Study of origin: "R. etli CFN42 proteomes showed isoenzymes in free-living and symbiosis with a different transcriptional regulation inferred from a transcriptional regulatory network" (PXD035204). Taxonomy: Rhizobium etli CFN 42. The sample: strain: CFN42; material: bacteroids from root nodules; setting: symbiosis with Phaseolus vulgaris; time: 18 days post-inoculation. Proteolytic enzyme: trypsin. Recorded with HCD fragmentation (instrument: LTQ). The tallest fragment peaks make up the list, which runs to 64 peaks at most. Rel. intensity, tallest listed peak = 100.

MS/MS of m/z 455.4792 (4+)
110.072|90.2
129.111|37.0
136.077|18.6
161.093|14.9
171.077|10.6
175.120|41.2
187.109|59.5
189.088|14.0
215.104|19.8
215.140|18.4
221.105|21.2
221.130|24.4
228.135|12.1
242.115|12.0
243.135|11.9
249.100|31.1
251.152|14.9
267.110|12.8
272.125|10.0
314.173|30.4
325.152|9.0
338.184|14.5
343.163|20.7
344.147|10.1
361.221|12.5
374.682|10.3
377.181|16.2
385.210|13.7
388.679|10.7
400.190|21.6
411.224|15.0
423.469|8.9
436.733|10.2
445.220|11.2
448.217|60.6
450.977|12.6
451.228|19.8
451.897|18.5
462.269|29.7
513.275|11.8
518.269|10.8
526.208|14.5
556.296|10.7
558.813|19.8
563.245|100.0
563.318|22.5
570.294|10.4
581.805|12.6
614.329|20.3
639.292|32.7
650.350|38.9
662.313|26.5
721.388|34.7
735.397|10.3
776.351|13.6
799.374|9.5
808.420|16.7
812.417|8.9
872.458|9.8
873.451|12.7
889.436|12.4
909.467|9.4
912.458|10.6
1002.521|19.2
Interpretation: EHYNLHLLHVDASDR - secure
Bonds covered: 10 of 14; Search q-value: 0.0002; Species: Rhizobium etli; Order not shown by the fragments: E1-H2, Y3-L5, S13-D14
What each peak is: [(563.245, "y5"), (110.072, "Imm-H"), (448.217, "y4"), (187.109, "int. VD-CO"), (175.120, "y1"), (639.292, "b5-H2O"), (249.100, "b2-H2O"), (662.313, "y6"), (400.190, "y7 2+"), (451.228, "prec-NH3 4+"), (215.104, "int. VD"), (1002.521, "b8-H2O"), (136.077, "Imm-Y"), (377.181, "y3"), (251.152, "int. LH"), (526.208, "b4-H2O"), (776.351, "b6-H2O"), (267.110, "b2"), (450.977, "prec-H2O 4+"), (581.805, "y10 2+"), (889.436, "b7-H2O"), (228.135, "int. NL"), (513.275, "y9 2+"), (445.220, "b7-H2O 2+"), (518.269, "y13 3+"), (388.679, "b6-H2O 2+"), (912.458, "y8"), (570.294, "b9-H2O 2+"), (799.374, "y7")]